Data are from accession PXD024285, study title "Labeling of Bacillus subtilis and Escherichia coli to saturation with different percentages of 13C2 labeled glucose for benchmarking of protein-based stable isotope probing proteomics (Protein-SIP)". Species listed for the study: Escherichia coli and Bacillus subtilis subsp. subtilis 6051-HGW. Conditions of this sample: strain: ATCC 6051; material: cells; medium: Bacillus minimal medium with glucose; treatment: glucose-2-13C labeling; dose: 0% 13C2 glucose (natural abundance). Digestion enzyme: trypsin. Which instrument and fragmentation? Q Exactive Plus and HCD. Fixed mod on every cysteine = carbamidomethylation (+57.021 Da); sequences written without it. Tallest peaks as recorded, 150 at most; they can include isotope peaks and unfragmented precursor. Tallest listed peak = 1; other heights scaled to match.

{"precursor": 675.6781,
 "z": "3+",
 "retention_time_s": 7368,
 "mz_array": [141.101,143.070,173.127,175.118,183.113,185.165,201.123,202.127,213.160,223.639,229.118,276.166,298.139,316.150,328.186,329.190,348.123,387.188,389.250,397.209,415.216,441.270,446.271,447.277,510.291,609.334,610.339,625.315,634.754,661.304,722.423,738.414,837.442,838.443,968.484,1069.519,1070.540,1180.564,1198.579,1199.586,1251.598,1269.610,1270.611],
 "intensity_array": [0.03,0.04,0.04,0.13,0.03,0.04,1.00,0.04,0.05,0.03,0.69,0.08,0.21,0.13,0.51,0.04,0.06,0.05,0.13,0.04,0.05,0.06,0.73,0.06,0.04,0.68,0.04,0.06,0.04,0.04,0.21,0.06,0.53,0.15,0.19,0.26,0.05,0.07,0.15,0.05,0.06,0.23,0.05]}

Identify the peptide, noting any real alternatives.
#1 DLVIDSIAETMDLYGITR | 99%

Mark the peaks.
- y1, 175.118
- LV-CO internal, 185.165
- a2, 201.123
- a2 13C, 202.127
- LV internal, 213.160
- y4++, 223.639
- b2, 229.118
- y2, 276.166
- IDS-H2O internal, 298.139
- IDS internal, 316.150
- b3, 328.186
- b3 13C, 329.190
- TMD internal, 348.123
- DSIA internal, 387.188
- y3, 389.250
- VIDS internal, 415.216
- b4, 441.270
- y4, 446.271
- y4 13C, 447.277
- y5, 609.334
- y5 13C, 610.339
- b6-H2O, 625.315
- y6, 722.423
- y7, 837.442
- y7 13C, 838.443
- y8, 968.484
- y10-H2O, 1180.564
- y10, 1198.579
- y10 13C, 1199.586
- y11-H2O, 1251.598
- y11, 1269.610
- y11 13C, 1270.611

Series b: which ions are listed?
b2, b3 and b4.

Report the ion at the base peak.
The ion a2 gives the peak at m/z 201.123; it corresponds to the first 2 residues (DL), charge 1+, minus CO.

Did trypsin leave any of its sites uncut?
No, none.

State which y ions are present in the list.
y1, y2, y3, y4, y5, y6, y7, y8, y10 and y11.